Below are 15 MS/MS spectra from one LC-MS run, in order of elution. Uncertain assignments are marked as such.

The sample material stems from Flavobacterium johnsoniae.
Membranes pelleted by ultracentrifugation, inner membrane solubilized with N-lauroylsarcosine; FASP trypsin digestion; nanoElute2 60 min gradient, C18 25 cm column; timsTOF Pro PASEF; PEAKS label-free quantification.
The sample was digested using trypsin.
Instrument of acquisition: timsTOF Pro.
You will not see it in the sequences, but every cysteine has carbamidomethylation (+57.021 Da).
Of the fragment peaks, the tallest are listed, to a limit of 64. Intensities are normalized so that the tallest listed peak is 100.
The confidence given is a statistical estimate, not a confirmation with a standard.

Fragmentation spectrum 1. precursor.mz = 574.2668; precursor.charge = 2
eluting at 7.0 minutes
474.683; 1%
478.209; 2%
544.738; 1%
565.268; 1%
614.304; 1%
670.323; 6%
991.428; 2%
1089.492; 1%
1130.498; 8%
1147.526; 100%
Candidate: RGQVNDMGDR (0.60)
What each peak is:
| m/z | ion |
|---|---|
| 478.21 | y4 |
| 565.27 | p-H2O 2+ |
| 670.32 | b6 |
| 991.43 | y9 |
| 1147.53 | p |

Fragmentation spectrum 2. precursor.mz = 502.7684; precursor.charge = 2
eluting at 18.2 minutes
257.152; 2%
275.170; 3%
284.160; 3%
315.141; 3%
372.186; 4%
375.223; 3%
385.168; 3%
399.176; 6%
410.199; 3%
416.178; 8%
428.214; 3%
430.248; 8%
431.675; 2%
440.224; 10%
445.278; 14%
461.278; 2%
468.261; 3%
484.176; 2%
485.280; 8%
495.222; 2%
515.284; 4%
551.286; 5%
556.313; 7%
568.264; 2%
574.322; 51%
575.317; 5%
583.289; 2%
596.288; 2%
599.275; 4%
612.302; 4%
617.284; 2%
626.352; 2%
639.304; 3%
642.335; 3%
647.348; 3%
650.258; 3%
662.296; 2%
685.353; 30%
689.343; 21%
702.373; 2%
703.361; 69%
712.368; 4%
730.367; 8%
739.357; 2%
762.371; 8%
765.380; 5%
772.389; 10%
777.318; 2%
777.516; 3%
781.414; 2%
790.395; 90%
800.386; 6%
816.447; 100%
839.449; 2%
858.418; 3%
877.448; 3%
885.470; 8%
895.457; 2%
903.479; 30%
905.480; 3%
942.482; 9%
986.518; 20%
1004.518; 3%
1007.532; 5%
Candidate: TSLEEGIQK (0.99)
Chemical formula: C42H73N11O17 | Error: +3.6 ppm | Backbone bonds with an ion: 8 of 8
What each peak is:
| m/z | ion |
|---|---|
| 275.17 | y2 |
| 284.16 | b3-H2O |
| 428.21 | internal EGIQ |
| 445.28 | y4 |
| 556.31 | y5-H2O |
| 574.32 | y5 |
| 599.28 | b6-H2O |
| 617.28 | b6 |
| 685.35 | y6-H2O |
| 703.36 | y6 |
| 730.37 | b7 |
| 816.45 | y7 |
| 858.42 | b8 |
| 885.47 | y8-H2O |
| 903.48 | y8 |

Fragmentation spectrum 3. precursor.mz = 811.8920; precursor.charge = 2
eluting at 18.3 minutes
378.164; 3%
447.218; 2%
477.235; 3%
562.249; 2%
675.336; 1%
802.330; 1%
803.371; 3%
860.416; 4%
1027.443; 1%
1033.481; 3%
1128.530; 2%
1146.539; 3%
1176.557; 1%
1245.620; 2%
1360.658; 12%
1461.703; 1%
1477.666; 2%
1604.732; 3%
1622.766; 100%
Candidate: YVDVNGDGKIDANDK (0.90)
Chemical formula: C68H107N19O27 | Error: +6.8 ppm | Backbone bonds with an ion: 6 of 14
What each peak is:
| m/z | ion |
|---|---|
| 378.16 | b3 |
| 447.22 | y4 |
| 477.24 | b4 |
| 562.25 | y5 |
| 675.34 | y6 |
| 802.33 | b8-H2O |
| 803.37 | p-NH3 2+ |
| 1128.53 | y11-H2O |
| 1146.54 | y11 |
| 1176.56 | b11 |
| 1245.62 | y12 |
| 1360.66 | y13 |
| 1622.77 | p |

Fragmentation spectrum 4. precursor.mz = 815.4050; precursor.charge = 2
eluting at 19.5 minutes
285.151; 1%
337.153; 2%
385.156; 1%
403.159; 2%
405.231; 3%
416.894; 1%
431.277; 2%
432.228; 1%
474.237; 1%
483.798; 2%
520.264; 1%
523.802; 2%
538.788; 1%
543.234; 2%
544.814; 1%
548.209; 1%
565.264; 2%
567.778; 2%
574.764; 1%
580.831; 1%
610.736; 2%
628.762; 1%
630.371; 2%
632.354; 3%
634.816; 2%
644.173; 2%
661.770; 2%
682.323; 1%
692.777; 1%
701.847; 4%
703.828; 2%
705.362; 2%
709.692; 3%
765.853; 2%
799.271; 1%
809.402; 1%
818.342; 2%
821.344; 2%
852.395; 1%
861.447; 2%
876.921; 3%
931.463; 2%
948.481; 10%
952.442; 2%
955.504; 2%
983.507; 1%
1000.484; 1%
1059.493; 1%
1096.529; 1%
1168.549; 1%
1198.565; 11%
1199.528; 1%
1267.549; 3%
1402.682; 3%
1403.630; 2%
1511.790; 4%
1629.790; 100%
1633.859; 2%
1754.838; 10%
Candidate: VQGFSYSTEAEKQR (0.99)
Chemical formula: C70H108N20O25 | Error: +9.8 ppm | Backbone bonds with an ion: 7 of 13
What each peak is:
| m/z | ion |
|---|---|
| 285.15 | b3 |
| 431.28 | y3 |
| 432.23 | b4 |
| 682.32 | b6 |
| 701.85 | y12 2+ |
| 765.85 | y13 2+ |
| 852.40 | b8-H2O |
| 861.45 | y7 |
| 931.46 | y8-NH3 |
| 948.48 | y8 |
| 1198.57 | y10 |
| 1199.53 | b11 |
| 1402.68 | y12 |
| 1629.79 | p |

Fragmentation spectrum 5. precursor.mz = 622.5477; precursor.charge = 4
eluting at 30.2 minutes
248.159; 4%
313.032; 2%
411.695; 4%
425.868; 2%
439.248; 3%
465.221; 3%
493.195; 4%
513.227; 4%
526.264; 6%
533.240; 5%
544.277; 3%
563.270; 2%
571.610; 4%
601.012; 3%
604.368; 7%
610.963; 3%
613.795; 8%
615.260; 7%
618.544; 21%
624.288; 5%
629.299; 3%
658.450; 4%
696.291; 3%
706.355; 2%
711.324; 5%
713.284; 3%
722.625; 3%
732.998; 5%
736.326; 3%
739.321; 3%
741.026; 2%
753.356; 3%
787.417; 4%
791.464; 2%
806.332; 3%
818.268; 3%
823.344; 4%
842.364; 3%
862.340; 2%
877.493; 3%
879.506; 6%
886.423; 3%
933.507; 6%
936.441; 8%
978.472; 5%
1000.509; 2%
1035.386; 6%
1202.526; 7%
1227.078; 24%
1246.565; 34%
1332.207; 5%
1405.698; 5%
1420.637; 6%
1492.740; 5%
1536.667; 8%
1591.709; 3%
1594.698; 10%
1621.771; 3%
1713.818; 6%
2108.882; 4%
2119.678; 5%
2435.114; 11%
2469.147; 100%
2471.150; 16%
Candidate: QMGGHFVTHSLNEDGSWKDLTK (0.60)
What each peak is:
| m/z | ion |
|---|---|
| 248.16 | y2 |
| 439.25 | y7 2+ |
| 493.20 | b5-H2O |
| 533.24 | b10-NH3 2+ |
| 604.37 | y5 |
| 711.32 | b13-NH3 2+ |
| 739.32 | b7-H2O |
| 877.49 | y7 |
| 1405.70 | y12 |
| 1420.64 | b13-H2O |
| 1492.74 | y13 |
| 1536.67 | b14-NH3 |
| 1713.82 | y15-NH3 |

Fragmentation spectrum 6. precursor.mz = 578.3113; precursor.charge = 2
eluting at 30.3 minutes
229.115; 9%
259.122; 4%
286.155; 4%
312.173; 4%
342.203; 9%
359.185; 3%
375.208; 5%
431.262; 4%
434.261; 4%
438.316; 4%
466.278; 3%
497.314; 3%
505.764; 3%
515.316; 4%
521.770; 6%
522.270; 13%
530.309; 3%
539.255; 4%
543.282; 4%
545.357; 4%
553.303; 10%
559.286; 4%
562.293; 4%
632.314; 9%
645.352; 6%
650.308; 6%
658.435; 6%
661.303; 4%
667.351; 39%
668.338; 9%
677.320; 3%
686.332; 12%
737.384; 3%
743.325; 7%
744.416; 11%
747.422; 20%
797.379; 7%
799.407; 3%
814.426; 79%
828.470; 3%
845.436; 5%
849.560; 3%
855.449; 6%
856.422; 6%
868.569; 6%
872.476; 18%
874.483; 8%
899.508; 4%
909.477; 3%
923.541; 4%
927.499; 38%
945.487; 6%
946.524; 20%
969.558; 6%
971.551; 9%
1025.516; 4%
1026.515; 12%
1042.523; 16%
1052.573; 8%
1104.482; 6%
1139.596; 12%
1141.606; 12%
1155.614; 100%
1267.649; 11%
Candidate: LDIFNSYRK (0.99)
Chemical formula: C53H82N14O15 | Error: -0.3 ppm | Backbone bonds with an ion: 6 of 8
What each peak is:
| m/z | ion |
|---|---|
| 229.12 | b2 |
| 342.20 | b3 |
| 466.28 | y3 |
| 521.77 | y8 2+ |
| 553.30 | y4 |
| 667.35 | y5 |
| 797.38 | y6-NH3 |
| 814.43 | y6 |
| 909.48 | y7-H2O |
| 927.50 | y7 |
| 1025.52 | y8-NH3 |
| 1042.52 | y8 |
| 1155.61 | p |

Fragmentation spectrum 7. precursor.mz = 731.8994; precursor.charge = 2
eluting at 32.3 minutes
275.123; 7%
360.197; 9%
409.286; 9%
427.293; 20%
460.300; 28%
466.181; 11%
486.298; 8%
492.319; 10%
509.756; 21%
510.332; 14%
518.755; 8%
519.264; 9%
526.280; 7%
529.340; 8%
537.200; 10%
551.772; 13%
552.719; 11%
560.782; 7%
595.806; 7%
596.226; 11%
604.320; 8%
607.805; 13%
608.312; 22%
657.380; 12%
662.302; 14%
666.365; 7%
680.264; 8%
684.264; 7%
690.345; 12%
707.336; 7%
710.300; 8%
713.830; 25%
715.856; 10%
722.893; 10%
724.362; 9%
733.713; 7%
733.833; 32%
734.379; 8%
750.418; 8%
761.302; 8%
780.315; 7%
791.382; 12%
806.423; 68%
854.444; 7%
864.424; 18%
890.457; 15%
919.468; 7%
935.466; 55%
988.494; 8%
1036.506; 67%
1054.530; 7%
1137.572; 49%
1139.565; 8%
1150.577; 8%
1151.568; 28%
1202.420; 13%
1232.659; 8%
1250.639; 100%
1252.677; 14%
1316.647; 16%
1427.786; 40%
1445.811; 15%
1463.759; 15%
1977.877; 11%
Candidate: LVLTTEGSSDTIVK (0.90)
Chemical formula: C63H111N15O24 | Error: -5.7 ppm | Backbone bonds with an ion: 5 of 13
What each peak is:
| m/z | ion |
|---|---|
| 409.29 | b4-H2O |
| 427.29 | b4 |
| 509.76 | y10-H2O 2+ |
| 510.33 | b5-H2O |
| 518.76 | y10 2+ |
| 560.78 | y11-NH3 2+ |
| 657.38 | b6 |
| 666.37 | y13-H2O 2+ |
| 722.89 | p-H2O 2+ |
| 806.42 | y8 |
| 935.47 | y9 |
| 1036.51 | y10 |
| 1137.57 | y11 |
| 1232.66 | y12-H2O |
| 1250.64 | y12 |

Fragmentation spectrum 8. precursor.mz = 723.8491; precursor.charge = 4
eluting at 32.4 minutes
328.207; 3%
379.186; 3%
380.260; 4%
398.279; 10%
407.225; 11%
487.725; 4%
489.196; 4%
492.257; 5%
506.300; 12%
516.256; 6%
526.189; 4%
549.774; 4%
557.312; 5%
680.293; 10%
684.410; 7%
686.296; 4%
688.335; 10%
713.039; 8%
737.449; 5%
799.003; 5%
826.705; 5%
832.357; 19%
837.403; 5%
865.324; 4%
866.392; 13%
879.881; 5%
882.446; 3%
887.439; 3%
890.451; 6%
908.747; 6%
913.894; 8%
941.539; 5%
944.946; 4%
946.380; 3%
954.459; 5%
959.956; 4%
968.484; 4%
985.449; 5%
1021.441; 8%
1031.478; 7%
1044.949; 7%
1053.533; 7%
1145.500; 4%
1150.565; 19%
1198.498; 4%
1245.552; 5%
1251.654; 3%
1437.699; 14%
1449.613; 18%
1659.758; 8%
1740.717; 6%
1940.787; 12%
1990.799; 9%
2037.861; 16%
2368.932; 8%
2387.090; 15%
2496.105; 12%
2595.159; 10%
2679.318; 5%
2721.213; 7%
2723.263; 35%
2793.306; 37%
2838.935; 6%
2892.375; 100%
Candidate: VAKVVNDKPDFECMVEGHTDDVPYK (0.90)
Chemical formula: C126H194N32O42S2 | Error: +7.0 ppm | Backbone bonds with an ion: 10 of 24
What each peak is:
| m/z | ion |
|---|---|
| 380.26 | b4-H2O |
| 398.28 | b4 |
| 407.23 | y3 |
| 487.73 | y8 2+ |
| 506.30 | y4 |
| 680.29 | y17 3+ |
| 832.36 | y21 3+ |
| 837.40 | y7 |
| 913.89 | y15 2+ |
| 959.96 | b17 2+ |
| 1031.48 | y9 |
| 1198.50 | y20 2+ |
| 2387.09 | b21 |
| 2793.31 | y24 |
| 2892.38 | p |

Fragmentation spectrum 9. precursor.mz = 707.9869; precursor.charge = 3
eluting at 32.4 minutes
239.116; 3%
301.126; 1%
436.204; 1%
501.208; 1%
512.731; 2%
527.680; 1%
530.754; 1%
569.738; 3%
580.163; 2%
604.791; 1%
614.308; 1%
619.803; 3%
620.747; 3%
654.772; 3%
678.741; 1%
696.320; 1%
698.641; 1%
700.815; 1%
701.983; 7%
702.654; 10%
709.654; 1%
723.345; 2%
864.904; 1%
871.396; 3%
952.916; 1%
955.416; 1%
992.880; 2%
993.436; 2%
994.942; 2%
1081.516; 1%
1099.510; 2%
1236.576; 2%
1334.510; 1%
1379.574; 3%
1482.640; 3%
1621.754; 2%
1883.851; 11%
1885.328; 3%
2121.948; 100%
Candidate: HTFDIEAGIDHYTSASSDR (0.90)
Chemical formula: C90H132N26O34 | Error: -0.5 ppm | Backbone bonds with an ion: 8 of 18
What each peak is:
| m/z | ion |
|---|---|
| 239.12 | b2 |
| 436.20 | b8 2+ |
| 501.21 | b4 |
| 569.74 | y10 2+ |
| 614.31 | b5 |
| 701.98 | p-H2O 3+ |
| 723.35 | y7 |
| 871.40 | b8 |
| 1081.52 | b10-H2O |
| 1099.51 | b10 |
| 1236.58 | b11 |
| 1621.75 | y15 |
| 1883.85 | y17 |
| 2121.95 | p |

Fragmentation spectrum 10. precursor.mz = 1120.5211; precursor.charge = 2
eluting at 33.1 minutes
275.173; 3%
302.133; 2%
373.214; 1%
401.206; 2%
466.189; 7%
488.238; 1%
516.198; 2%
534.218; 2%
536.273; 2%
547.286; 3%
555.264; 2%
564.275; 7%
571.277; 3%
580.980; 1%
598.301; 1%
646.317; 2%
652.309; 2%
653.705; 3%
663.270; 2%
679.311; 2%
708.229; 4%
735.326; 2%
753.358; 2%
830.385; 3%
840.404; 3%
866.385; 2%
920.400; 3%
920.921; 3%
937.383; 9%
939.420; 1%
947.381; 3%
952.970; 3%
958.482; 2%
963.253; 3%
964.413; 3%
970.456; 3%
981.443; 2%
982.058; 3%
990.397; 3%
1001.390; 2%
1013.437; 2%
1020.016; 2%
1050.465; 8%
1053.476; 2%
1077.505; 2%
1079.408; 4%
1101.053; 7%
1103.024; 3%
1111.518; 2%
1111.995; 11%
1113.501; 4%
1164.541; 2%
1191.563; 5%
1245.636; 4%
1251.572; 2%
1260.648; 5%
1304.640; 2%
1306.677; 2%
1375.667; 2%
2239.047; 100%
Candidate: SDVVYSTNNPIICDQCVQK (0.90)
Chemical formula: C93H150N26O34S2 | Error: +1.2 ppm | Backbone bonds with an ion: 8 of 18
What each peak is:
| m/z | ion |
|---|---|
| 275.17 | y2 |
| 302.13 | b3 |
| 401.21 | b4 |
| 536.27 | a5 |
| 564.28 | b5 |
| 679.31 | y11-NH3 2+ |
| 830.39 | y14-NH3 2+ |
| 866.39 | b8 |
| 937.38 | y7 |
| 1050.47 | y8 |
| 1077.51 | b10 |
| 1111.52 | p-H2O 2+ |
| 1112.00 | p-NH3 2+ |

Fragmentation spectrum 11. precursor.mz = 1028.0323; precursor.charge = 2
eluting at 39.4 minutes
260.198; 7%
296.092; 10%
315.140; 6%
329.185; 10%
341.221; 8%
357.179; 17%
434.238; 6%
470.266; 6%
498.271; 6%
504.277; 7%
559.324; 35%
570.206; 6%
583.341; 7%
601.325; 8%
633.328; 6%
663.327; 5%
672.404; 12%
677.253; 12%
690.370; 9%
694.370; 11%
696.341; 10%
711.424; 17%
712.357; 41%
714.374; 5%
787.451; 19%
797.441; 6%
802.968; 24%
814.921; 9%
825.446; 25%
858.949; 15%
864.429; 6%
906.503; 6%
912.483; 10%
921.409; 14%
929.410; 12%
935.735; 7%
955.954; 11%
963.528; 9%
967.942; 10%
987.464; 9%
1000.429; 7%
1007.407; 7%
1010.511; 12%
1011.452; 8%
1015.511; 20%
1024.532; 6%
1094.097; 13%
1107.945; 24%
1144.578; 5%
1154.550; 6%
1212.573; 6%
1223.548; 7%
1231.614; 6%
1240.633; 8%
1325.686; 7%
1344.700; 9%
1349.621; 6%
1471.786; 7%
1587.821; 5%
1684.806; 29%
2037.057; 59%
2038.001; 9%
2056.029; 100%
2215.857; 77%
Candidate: DQLLNQLSQNDNLGQINK (0.90)
Chemical formula: C85H143N27O32 | Error: +5.3 ppm | Backbone bonds with an ion: 8 of 17
What each peak is:
| m/z | ion |
|---|---|
| 329.19 | a3 |
| 341.22 | internal LLN |
| 357.18 | b3 |
| 470.27 | b4 |
| 559.32 | y5 |
| 672.40 | y6 |
| 712.36 | b6 |
| 825.45 | b7 |
| 912.48 | b8 |
| 1015.51 | y9 |
| 1212.57 | y11-H2O |
| 1325.69 | y12-H2O |

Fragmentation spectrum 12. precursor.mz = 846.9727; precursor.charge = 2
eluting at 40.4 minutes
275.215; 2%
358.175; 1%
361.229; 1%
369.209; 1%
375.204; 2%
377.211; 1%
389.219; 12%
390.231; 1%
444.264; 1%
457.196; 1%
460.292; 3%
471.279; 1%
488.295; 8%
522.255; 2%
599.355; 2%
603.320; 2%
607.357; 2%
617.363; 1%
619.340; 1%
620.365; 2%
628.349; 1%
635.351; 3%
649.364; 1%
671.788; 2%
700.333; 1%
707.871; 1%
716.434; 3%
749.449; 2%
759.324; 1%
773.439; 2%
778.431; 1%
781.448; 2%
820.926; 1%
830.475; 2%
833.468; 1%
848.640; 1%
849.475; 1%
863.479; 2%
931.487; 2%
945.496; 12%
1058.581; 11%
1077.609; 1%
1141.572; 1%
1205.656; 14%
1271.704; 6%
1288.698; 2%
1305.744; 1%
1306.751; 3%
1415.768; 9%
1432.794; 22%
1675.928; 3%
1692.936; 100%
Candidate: FIQVFIDNVQVDKK (0.99)
Chemical formula: C79H125N19O22 | Error: +3.7 ppm | Backbone bonds with an ion: 10 of 13
What each peak is:
| m/z | ion |
|---|---|
| 361.23 | a3 |
| 375.20 | internal QVF |
| 389.22 | b3 |
| 390.23 | y3 |
| 460.29 | a4 |
| 488.30 | b4 |
| 599.36 | y5-H2O |
| 603.32 | y10 2+ |
| 607.36 | a5 |
| 617.36 | y5 |
| 635.35 | b5 |
| 716.43 | y6 |
| 773.44 | y13 2+ |
| 830.48 | y7 |
| 863.48 | b7 |
| 945.50 | y8 |
| 1058.58 | y9 |
| 1205.66 | y10 |
| 1415.77 | y12-NH3 |
| 1432.79 | y12 |
| 1692.94 | p |

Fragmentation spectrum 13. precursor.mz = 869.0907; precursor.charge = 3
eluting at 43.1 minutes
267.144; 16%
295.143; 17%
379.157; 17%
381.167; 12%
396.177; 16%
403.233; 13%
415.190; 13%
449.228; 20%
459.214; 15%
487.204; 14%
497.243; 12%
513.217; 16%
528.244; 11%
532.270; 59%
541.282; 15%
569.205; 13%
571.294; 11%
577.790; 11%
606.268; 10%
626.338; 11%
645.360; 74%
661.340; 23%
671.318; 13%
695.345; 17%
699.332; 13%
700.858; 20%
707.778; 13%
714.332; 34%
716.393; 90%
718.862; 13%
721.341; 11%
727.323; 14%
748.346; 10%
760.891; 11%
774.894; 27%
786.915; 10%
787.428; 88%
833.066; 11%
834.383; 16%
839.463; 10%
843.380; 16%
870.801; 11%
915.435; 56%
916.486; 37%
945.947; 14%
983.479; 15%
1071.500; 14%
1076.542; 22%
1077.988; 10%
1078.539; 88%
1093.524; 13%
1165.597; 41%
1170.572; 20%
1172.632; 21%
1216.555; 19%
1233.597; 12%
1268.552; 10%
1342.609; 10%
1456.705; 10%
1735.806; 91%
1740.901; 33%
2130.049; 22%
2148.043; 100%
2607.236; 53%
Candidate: FFYPGTEQSLNGVSYQAAIEAQGK (0.90)
Chemical formula: C118H173N29O38 | Error: +0.2 ppm | Backbone bonds with an ion: 11 of 23
What each peak is:
| m/z | ion |
|---|---|
| 267.14 | a2 |
| 295.14 | b2 |
| 379.16 | internal SYQ |
| 403.23 | y4 |
| 532.27 | y5 |
| 645.36 | y6 |
| 661.34 | y13 2+ |
| 716.39 | y7 |
| 774.89 | y15 2+ |
| 787.43 | y8 |
| 1078.54 | y10 |
| 1165.60 | y11 |
| 2130.05 | y21-H2O |
| 2148.04 | y21 |

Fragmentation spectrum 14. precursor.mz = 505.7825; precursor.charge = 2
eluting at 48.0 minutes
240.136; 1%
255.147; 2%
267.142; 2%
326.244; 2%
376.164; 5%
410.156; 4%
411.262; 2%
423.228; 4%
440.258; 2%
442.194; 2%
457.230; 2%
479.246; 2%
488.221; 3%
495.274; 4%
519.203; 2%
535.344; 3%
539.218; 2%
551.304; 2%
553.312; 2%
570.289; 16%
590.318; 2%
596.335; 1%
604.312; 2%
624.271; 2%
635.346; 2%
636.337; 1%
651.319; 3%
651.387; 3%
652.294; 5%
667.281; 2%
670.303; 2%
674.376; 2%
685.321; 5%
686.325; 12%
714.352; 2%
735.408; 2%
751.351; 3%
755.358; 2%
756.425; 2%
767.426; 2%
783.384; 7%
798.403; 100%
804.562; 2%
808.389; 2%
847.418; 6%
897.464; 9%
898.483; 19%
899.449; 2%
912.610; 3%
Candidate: LVLDFFEK (0.99)
Chemical formula: C50H75N9O13 | Error: +2.0 ppm | Backbone bonds with an ion: 6 of 7
What each peak is:
| m/z | ion |
|---|---|
| 326.24 | b3 |
| 423.23 | y3 |
| 539.22 | internal DFFE |
| 570.29 | y4 |
| 685.32 | y5 |
| 735.41 | b6 |
| 798.40 | y6 |
| 897.46 | y7 |

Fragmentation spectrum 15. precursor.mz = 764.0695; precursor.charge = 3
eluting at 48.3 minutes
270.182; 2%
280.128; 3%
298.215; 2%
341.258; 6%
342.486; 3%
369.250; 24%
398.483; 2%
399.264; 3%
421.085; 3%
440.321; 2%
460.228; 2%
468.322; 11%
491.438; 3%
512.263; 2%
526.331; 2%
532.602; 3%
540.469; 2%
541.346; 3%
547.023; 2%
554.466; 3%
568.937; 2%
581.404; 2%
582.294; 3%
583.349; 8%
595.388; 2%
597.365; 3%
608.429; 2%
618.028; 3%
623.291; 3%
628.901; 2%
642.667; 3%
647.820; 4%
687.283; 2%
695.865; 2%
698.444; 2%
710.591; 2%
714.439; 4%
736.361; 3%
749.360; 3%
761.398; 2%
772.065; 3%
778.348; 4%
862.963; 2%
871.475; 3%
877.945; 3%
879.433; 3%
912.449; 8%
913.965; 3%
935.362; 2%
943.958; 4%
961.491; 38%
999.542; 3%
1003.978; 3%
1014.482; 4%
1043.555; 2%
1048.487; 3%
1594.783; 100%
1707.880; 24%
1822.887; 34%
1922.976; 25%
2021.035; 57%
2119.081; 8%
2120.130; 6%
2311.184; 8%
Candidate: GLVVVDLPFGSYQSDPKEALR (0.90)
Chemical formula: C104H164N26O32 | Error: -6.0 ppm | Backbone bonds with an ion: 8 of 20
What each peak is:
| m/z | ion |
|---|---|
| 270.18 | b3 |
| 298.22 | internal VVV |
| 341.26 | a4 |
| 369.25 | b4 |
| 468.32 | b5 |
| 583.35 | b6 |
| 749.36 | y13 2+ |
| 961.49 | y17 2+ |
| 1043.56 | y9 |
| 1594.78 | y14 |
| 1707.88 | y15 |
| 1822.89 | y16 |
| 2021.04 | y18 |
| 2120.13 | y19 |